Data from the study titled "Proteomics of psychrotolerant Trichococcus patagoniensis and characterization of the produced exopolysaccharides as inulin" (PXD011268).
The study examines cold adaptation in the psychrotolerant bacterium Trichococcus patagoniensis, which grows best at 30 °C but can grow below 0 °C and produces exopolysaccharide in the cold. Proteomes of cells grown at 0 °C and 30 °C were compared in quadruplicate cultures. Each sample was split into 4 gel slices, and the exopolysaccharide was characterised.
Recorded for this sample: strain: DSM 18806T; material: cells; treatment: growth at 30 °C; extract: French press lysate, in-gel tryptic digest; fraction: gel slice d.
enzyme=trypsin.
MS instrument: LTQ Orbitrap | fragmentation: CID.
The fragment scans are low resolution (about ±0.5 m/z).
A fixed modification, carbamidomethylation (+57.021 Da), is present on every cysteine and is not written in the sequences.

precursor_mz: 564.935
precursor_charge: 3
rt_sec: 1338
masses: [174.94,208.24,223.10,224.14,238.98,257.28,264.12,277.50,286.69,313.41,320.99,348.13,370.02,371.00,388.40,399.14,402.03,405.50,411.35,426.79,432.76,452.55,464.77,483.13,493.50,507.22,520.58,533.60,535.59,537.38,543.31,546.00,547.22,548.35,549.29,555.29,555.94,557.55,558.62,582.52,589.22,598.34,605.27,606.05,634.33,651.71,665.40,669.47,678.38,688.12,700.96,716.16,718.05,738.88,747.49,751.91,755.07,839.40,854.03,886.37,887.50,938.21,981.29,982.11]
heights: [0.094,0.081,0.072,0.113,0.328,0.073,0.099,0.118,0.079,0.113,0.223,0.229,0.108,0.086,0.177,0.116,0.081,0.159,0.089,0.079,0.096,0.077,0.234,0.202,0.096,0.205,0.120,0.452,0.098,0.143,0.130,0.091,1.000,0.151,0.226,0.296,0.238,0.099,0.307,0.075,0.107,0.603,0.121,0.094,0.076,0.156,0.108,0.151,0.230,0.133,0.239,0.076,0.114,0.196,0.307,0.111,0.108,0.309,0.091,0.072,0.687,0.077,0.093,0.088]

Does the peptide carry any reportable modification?
Yes, this peptide carries oxidation on M10.

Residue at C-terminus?
R, that is, arginine.

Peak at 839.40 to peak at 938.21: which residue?
The observed gap, 98.81, agrees with the residue mass of valine (V), 99.07.

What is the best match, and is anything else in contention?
{"VVEVAPCVSM[+15.9949]SDEVR": 0.99}

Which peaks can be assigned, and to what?
174.94 y1 | 257.28 y2-NH3 | 598.34 y10^2 | 605.27 y5 | 747.49 y13^2 | 839.40 y7 | 938.21 y8

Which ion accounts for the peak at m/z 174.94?
m/z 174.94: y1, the last residue (R), charge 1+.